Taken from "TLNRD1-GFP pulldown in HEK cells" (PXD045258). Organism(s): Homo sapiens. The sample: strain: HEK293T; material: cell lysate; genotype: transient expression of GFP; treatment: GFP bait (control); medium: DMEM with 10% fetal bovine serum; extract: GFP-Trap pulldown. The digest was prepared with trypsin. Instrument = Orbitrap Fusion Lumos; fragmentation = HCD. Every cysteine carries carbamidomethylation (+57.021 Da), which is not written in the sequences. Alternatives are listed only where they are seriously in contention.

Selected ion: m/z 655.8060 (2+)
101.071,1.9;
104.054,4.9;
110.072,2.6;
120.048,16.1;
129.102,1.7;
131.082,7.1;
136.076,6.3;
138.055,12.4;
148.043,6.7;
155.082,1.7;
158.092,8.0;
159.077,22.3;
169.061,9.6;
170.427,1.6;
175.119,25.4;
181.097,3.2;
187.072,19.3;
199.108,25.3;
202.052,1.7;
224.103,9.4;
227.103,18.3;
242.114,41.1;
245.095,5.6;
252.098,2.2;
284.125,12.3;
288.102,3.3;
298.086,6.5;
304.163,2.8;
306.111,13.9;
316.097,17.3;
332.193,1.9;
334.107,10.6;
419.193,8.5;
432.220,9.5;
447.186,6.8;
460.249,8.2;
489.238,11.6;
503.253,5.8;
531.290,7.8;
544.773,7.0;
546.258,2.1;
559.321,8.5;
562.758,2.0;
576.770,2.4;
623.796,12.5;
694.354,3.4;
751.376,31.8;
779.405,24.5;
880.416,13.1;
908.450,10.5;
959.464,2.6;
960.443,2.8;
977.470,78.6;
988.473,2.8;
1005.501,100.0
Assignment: unknown